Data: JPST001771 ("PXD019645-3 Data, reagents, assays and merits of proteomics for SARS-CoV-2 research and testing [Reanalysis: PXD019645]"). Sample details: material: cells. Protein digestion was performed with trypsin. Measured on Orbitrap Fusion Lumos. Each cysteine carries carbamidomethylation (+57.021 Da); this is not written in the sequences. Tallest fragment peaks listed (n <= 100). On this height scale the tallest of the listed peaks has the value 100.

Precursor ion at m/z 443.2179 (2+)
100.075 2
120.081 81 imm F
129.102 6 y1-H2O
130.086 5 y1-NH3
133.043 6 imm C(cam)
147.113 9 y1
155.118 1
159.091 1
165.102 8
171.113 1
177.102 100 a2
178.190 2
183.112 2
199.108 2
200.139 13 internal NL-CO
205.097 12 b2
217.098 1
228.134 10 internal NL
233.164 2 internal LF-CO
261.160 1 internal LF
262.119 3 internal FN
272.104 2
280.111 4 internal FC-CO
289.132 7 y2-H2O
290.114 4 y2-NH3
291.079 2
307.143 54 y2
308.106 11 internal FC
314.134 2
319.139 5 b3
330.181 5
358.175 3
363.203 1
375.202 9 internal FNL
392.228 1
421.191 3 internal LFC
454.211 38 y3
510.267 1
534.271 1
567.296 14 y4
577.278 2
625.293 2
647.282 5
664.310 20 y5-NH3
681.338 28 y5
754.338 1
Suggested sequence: GFNLFCK [very high, 99%]
Chemical formula: C41H60N10O10S
Calculated monoisotopic mass: 884.4215 Da
Error: -0.2 ppm
Precursor neutral mass: 884.421 Da
Residues whose order the peaks leave open: G1-F2